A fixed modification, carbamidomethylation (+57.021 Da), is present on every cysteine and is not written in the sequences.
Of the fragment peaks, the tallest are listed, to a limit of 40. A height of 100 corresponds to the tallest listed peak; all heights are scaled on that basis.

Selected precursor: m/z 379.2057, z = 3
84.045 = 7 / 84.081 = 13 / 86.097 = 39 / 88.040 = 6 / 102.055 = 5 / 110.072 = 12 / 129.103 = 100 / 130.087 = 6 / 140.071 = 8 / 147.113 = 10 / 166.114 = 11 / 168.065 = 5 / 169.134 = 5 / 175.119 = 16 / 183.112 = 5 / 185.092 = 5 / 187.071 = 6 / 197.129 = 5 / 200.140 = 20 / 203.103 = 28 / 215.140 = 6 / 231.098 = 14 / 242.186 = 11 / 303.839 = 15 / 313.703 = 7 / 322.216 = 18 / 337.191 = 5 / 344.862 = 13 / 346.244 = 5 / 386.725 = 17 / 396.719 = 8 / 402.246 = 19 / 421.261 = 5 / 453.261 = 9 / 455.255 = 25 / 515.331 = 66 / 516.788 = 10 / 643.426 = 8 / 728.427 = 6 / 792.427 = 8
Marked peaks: y(1) = 147.113, y(3) = 346.244, y(7) = 792.427, y(7)²⁺ = 396.719, y(8)²⁺ = 453.261, b(2) = 231.098, y(1)-H2O = 129.103, y(1)-NH3 = 130.087, y(7)-CH4SO = 728.427, y(8)-CH4SO²⁺ = 421.261, a(2) = 203.103, imm E-H2O = 84.045, imm K-NH3 = 84.081, imm L/I = 86.097, imm E = 102.055
Candidate: TELGEM(+15.99)IAKK, 90%
Modifications: oxidation on M6
Elemental formula: C48H86N12O17S
Matched intensity: 45%
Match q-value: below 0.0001
From protein: 40S ribosomal protein S24 (Esi_0002_0192, D7FQ68)
Residues: 38-47
Organism: Ectocarpus siliculosus
Neutral mass: 1134.595 Da
Order taken from the database: T1-E2, G4-I7, A8-K9

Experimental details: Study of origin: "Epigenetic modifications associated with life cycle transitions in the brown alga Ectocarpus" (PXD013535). The biological material was derived from Ectocarpus siliculosus. Recorded for this sample: strain: Ec32; material: histones from isolated nuclei; extract: acid-extracted histones, SDS-PAGE gel band, protease digest. Proteins were proteolysed with trypsin. Instrument used: Q Exactive HF-X. Fragmentation used: HCD.